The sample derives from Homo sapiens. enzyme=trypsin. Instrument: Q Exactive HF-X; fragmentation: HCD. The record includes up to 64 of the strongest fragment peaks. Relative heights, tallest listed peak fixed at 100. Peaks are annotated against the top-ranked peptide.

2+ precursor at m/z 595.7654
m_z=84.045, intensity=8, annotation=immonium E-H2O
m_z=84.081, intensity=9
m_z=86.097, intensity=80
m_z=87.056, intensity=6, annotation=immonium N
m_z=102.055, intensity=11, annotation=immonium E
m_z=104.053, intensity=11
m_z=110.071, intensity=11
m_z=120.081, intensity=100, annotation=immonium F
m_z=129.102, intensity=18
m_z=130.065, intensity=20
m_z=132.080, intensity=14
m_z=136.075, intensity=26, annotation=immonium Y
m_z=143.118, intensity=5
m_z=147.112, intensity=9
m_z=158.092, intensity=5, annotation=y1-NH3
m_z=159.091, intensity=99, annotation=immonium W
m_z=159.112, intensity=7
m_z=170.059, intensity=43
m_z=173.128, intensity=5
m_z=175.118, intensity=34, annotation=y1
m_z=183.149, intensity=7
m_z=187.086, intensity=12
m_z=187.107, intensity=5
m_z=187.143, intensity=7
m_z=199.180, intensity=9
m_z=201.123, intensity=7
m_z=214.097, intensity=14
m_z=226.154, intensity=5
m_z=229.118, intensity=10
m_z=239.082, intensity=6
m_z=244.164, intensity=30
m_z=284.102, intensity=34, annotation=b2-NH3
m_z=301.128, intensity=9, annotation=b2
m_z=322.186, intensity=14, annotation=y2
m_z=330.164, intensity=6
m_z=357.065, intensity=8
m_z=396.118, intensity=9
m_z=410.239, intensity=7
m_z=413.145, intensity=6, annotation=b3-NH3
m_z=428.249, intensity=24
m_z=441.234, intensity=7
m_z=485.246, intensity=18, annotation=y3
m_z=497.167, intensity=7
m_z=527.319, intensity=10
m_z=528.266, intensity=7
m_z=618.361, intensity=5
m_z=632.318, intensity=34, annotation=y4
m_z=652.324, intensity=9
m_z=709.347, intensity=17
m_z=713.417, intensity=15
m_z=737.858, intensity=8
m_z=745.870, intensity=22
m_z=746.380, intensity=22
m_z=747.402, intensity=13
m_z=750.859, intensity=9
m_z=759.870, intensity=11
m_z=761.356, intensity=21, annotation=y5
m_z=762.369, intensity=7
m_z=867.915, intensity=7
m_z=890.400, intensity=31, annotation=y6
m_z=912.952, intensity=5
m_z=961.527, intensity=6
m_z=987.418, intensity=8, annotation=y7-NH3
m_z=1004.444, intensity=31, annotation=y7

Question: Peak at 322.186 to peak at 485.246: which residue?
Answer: The distance between the peaks is 163.060, which fits the residue mass of tyrosine (Y), 163.063.

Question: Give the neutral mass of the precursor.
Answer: The calculation (m/z − 1.00728) × 2 returns 1189.516 Da.

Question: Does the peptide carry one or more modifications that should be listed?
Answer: No, none.

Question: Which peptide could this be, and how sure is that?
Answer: WNEEFYFR, probability 0.99

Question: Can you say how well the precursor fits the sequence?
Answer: The calculated m/z comes out at 595.7669, for an error of -2.5 ppm.

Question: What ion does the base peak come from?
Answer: m/z 120.081 = immonium F; the immonium ion of phenylalanine.